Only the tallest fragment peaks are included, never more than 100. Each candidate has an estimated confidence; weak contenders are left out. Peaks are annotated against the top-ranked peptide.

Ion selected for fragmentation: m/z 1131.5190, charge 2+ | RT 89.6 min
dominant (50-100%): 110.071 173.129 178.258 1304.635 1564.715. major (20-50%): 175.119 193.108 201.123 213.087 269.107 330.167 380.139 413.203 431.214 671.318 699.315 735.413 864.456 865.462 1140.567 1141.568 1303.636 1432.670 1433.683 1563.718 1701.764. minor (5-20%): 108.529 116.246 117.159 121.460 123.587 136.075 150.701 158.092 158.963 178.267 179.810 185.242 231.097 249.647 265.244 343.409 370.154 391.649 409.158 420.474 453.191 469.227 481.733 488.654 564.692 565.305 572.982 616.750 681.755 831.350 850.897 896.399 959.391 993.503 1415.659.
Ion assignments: a2 (173.129); imm. H (110.071); y12 13C (1564.715); y10 13C (1304.635); y11 13C (1433.683); b2 (201.123); b4 (431.214); internal MH (269.107); b4-H2O (413.203); y10 (1303.636); y9 13C (1141.568); y9 (1140.567); y11 (1432.670); y12 (1563.718); b3 (330.167); y6 (735.413); y1 (175.119); internal ET-H2O (213.087); b6 (699.315); y7 13C (865.462); a6 (671.318); y7 (864.456); y11-NH3 (1415.659); y8 (993.503); b8 (959.391); internal ET (231.097); internal TMH (370.154); y4 (565.305); y13^2 (850.897); imm. Y (136.075); y1-NH3 (158.092)
Top hit: SIETMHMEYFEEAVNYLR (very high, 99%)
PTMs: none; Precursor mass error: +4.5 ppm; Explained intensity: 68%; Bonds covered: 13 of 17; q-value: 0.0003; Protein's organism: Mus musculus; Precursor neutral mass: 2261.023 Da; Stretches of unproven order: S1-I2, A13-V14, N15-L17

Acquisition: The material is from Mus musculus. Sample conditions: material: heart. Cleavage enzyme: trypsin. Spectra were acquired by HCD fragmentation; the instrument was Orbitrap Fusion Lumos.